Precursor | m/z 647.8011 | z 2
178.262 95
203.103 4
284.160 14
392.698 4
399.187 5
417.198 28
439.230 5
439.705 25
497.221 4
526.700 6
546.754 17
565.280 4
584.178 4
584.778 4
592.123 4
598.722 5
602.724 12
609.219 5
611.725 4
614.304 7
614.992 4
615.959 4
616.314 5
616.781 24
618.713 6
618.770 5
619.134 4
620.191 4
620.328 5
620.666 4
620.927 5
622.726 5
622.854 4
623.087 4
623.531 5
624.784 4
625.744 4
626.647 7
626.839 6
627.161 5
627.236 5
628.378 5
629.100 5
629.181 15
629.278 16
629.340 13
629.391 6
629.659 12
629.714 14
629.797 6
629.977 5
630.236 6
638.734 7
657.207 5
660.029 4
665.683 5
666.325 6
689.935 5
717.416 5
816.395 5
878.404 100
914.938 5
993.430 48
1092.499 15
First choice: TTVDPDTGVM[Oxidation]SR
Conf.: 0.90
Alternative assignments: none
Mods: oxidation on M10; Calculated mass: 1293.5871 Da; Precursor mass error: +0.4 ppm; Explained intensity: 42%; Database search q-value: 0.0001; From protein: Mitochondrial amidoxime-reducing component 1 (MTARC1, Q5VT66); Residues: 276-287; Protein's organism: Homo sapiens; Stretches of unproven order: P5-D6, G8-R12
What each peak is:
ion	m/z
y8	878.404
y9	993.430
b4	417.198
y8++	439.705
y10++	546.754
b6	629.278
y10	1092.499
b3-H2O	284.160
y6	666.325
b4-H2O	399.187
y5	565.280
y9++	497.221
b2	203.103

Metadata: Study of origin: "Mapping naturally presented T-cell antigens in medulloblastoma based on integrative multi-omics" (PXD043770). Source organism: Homo sapiens. Experimental condition: material: brain tumor tissue; clinical group: medulloblastoma; extract: HLA class I immunoprecipitation (W6/32). Protease: none. Which instrument and fragmentation? Orbitrap Fusion Lumos and CID.